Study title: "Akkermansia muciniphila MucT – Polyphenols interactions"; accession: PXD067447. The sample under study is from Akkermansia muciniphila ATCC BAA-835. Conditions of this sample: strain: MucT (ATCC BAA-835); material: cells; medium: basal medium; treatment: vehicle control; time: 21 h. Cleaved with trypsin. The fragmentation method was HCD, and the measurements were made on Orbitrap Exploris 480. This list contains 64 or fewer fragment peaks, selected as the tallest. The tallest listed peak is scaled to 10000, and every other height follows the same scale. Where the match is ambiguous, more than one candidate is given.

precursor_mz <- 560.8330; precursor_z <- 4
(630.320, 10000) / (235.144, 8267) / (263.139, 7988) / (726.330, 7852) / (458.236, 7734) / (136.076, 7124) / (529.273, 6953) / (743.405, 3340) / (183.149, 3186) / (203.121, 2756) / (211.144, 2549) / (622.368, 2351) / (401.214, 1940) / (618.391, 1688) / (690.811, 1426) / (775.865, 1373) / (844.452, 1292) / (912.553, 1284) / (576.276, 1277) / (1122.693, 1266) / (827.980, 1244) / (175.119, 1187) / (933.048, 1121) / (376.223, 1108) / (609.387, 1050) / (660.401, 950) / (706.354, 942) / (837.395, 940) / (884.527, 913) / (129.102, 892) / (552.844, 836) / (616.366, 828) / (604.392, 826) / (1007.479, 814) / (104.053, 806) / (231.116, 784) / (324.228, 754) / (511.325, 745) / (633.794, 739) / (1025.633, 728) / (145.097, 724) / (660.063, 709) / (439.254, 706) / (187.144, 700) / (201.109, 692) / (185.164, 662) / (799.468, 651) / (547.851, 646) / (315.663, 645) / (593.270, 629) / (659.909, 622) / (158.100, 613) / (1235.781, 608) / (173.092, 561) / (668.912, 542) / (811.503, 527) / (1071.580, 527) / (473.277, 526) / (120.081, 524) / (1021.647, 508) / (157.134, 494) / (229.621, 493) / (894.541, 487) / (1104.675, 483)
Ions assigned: {"y1 +R": 175.119, "y3 +PE": 401.214, "y3(2+)": 201.109, "y4 +G": 458.236, "y4(2+)": 229.621, "y5 +A": 529.273, "y6 +T": 630.320, "y6(2+)": 315.663, "y7 +I": 743.405, "y8 +T": 844.452, "y10 +NL": 1071.580, "y15(2+)": 827.980, "y16(2+) +I": 884.527, "y17(2+) +P": 933.048, "y17(3+)": 622.368, "y18(3+) +I": 660.063, "b2 +YV": 263.139, "b3 +I": 376.223, "b4 +P": 473.277, "a2": 235.144, "TA-CO internal": 145.097, "TA internal": 173.092, "IP-CO internal": 183.149, "IP internal": 211.144, "IPI internal": 324.228, "PIID internal": 439.254, "Y immonium": 136.076, "y18(3+) isotope": 660.401}
Candidate peptides:
1. YVIPIIDKKVNLTITAGPER - high
Modifications: none | Formula: C103H174N26O29 | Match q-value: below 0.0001 | Protein: Uncharacterized protein (Amuc_1099, B2UR40) | Residues: 267-286 | Species: Akkermansia muciniphila | Residues the ladder does not order: Y1-V2, I6-V10, N11-L12, P18-E19